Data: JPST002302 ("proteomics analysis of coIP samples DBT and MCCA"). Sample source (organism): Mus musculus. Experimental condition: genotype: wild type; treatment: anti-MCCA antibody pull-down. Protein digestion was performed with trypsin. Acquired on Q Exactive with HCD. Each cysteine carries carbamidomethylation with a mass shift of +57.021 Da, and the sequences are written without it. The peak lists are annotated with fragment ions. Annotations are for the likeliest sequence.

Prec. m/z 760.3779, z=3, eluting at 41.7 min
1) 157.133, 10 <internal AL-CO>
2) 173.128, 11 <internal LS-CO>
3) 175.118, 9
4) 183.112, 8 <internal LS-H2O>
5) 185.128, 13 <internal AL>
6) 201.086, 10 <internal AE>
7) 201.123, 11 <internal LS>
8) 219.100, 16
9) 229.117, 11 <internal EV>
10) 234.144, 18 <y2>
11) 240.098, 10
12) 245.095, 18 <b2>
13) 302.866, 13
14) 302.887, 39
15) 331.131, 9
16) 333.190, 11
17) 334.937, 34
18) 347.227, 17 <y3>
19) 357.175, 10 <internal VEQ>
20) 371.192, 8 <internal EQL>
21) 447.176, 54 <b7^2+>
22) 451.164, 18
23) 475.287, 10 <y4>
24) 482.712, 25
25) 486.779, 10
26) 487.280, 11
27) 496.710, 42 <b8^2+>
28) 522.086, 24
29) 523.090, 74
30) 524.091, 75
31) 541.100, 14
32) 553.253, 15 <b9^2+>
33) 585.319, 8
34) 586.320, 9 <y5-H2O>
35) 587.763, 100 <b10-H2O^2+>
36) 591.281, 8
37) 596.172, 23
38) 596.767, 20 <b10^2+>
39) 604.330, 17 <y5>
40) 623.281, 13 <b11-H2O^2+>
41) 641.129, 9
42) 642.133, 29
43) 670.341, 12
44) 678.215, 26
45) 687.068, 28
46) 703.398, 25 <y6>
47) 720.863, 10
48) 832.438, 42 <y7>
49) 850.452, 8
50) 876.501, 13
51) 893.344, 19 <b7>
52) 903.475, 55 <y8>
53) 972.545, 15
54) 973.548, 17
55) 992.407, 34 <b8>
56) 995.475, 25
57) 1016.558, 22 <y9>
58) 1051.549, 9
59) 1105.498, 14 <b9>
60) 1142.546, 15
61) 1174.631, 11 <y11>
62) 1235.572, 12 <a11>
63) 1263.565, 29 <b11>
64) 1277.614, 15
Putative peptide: [+26.0157]-AM[+15.9949]DFDRDVLSALAEVEQLSK
Match confidence: strong
Modified residues: an acetaldehyde adduct on the N-terminus and oxidation on M2; Monoisotopic mass: 2278.1151 Da; Precursor error: -1.4 ppm; Intensity explained: 51%; Bonds covered: 13 of 19; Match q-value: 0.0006; Species: Mus musculus; Residues whose order the peaks leave open: A1-M2, D3-D7, S19-K20